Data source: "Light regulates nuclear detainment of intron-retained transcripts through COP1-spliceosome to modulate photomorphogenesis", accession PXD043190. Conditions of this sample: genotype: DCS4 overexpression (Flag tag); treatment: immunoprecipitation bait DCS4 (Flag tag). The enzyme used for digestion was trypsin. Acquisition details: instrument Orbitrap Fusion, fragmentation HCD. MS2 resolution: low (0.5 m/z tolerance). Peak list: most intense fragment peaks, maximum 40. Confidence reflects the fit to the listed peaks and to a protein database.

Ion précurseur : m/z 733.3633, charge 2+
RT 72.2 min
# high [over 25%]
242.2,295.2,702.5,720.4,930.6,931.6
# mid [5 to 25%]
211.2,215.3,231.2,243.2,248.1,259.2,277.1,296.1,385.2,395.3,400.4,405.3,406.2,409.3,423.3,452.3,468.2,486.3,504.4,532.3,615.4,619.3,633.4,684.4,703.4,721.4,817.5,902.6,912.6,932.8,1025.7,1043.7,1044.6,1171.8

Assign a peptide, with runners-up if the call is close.
TPTADFSPILQFE (confidence 0.99)

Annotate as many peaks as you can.
y2 295.2; y3 423.3; b5 486.3; b6 633.4; b7 720.4; b8 817.5; b9 930.6; b10 1043.7; b11 1171.8; y2-H2O 277.1; y3-H2O 405.3; b5-H2O 468.2; b6-H2O 615.4; b7-H2O 702.5; b9-H2O 912.6; b10-H2O 1025.7; a9 902.6; b7-H2O iso1 703.4; b7 iso1 721.4; b9 iso1 931.6; b10 iso1 1044.6

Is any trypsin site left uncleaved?
Missed cleavages: none.

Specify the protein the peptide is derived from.
ATP synthase gamma chain 1, chloroplastic (ATPC1, Q01908), residues 282 to 294 (not unique: other genes encoding it, 2).

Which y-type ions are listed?
y2 and y3.